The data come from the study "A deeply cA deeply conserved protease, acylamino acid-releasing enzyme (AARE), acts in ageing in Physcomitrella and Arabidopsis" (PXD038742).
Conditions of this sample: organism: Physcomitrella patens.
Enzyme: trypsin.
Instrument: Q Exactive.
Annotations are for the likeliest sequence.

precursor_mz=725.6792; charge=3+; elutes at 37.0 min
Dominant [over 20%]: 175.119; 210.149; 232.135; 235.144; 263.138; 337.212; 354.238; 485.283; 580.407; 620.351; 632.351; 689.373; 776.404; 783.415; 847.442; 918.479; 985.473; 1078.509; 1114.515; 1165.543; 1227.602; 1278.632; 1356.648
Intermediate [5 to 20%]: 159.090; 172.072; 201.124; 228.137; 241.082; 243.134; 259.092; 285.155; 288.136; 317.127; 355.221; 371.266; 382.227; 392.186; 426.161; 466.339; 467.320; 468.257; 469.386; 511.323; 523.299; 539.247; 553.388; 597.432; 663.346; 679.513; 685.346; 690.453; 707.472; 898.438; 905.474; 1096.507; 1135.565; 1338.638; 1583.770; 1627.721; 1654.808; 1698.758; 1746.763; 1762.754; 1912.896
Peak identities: 175.119 y1; 235.144 a2; 263.138 b2; 392.186 b3; 523.299 y4; 620.351 y5; 783.415 y6; 898.438 y7; 985.473 y8; 1096.507 y9-H2O; 1114.515 y9; 1227.602 y10; 1338.638 y11-H2O; 1356.648 y11; 1583.770 y14; 1654.808 y15; 1912.896 y17
Interpretation: YVEEAGGLELESDYPYKGR
ID confidence: almost certain, 99%
Also possible: -
Mass error: -0.5 ppm | Matched intensity: 39% | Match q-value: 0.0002 | From protein: Uncharacterized protein (LOC112280288, A9TTL3) | Location: 221-239 | Order taken from the database: Y1-V2, G6-L8, Y16-G18